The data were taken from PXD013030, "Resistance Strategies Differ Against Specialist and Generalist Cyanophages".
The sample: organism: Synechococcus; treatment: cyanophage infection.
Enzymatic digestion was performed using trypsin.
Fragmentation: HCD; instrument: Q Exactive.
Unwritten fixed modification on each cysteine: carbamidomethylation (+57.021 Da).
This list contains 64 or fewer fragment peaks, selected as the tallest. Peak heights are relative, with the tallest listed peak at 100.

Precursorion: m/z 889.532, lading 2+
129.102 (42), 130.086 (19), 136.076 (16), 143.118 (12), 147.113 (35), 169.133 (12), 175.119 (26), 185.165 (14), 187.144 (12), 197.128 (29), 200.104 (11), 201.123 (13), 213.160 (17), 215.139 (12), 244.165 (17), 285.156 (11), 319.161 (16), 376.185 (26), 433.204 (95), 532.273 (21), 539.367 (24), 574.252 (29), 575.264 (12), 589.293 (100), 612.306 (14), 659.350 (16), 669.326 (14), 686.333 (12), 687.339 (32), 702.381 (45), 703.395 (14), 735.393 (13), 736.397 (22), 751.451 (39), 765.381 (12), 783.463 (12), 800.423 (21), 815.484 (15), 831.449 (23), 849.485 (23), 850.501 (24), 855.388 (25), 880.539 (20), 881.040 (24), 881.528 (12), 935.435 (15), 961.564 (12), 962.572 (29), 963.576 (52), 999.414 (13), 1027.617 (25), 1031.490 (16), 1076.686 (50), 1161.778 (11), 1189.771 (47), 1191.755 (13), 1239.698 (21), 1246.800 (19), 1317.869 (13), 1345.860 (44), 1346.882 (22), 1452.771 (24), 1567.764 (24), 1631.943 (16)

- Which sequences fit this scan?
  VLLGRPDVLIIGVGGGDK (confidence 99%)

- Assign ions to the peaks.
  129.102 = y1-H2O, 130.086 = y1-NH3, 147.113 = y1, 185.165 = a2, 213.160 = b2, 319.161 = y3, 376.185 = y4, 433.204 = y5, 532.273 = y6, 539.367 = b5, 589.293 = y7, 702.381 = y8, 751.451 = b7, 783.463 = y16(2+), 1027.617 = y11, 1076.686 = b10, 1161.778 = a11, 1189.771 = b11, 1239.698 = y13, 1246.800 = b12, 1317.869 = a13, 1345.860 = b13, 1631.943 = b17

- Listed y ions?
  y1, y3, y4, y5, y6, y7, y8, y11, y13 and y16.

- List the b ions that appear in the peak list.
  b2, b5, b7, b10, b11, b12, b13 and b17.